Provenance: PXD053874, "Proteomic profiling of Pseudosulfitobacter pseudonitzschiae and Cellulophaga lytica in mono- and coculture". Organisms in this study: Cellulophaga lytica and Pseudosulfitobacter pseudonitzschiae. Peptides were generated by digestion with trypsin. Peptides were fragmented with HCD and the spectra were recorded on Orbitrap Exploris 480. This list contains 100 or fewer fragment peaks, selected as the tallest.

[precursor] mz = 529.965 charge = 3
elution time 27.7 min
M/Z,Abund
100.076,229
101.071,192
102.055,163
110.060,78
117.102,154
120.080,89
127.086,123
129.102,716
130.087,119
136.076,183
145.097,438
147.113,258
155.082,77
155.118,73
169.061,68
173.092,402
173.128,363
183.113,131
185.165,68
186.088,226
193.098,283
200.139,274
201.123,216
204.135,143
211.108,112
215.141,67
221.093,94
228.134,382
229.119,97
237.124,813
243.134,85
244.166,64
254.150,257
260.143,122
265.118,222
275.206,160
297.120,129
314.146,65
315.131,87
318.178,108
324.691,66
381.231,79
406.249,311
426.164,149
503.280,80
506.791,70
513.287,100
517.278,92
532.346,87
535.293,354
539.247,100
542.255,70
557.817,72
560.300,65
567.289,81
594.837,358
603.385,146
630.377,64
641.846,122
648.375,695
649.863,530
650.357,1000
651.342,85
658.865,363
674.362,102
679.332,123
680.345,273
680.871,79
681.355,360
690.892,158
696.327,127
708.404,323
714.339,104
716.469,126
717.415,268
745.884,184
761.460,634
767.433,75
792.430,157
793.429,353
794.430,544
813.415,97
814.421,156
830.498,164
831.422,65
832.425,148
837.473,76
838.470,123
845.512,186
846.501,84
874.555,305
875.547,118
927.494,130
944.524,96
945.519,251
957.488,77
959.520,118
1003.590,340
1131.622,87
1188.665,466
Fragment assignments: 101.071 = Imm-Q | 102.055 = Imm-E | 129.102 = y1-18 | 130.087 = y1-17 | 145.097 = a2 | 147.113 = y1 | 155.082 = b2-18 | 173.092 = b2 | 173.128 = int TV-28 | 183.113 = int TV-18 | 186.088 = int QG | 201.123 = int TV | 215.141 = int EL-28 | 243.134 = int EL | 244.166 = a3 | 254.150 = b3-18 | 260.143 = int MK | 275.206 = y2 | 297.120 = int GQE-18 | 314.146 = int QGQ | 315.131 = int GQE | 324.691 = y5^2 | 381.231 = y6^2 | 406.249 = y3 | 517.278 = y4-18 | 535.293 = y4 | 557.817 = y9-17^2 | 567.289 = b6-18 | 594.837 = y10^2 | 648.375 = y5 | 649.863 = y11-18^2 | 650.357 = y11-17^2 | 658.865 = y11^2 | 696.327 = b7-18 | 708.404 = y12^2 | 714.339 = b7 | 761.460 = y6 | 874.555 = y7 | 1003.590 = y8 | 1188.665 = y10
Proposed peptide: ATVQGQELLLEMKK, 0.99
Matched intensity: 53%
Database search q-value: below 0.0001
Protein match: Processing peptidase (Celly_1022, F0RE89)
Residues: 517-530
Protein's organism: Cellulophaga lytica
Neutral mass: 1586.873 Da
Order taken from the database: A1-T2, G5-Q6
Looks chimeric with: NLEGETVELASLKGK [z=3] - 204.135 = y2 | 228.134 = b2 | 532.346 = y5 | 603.385 = y6 | 716.469 = y7 | 845.512 = y8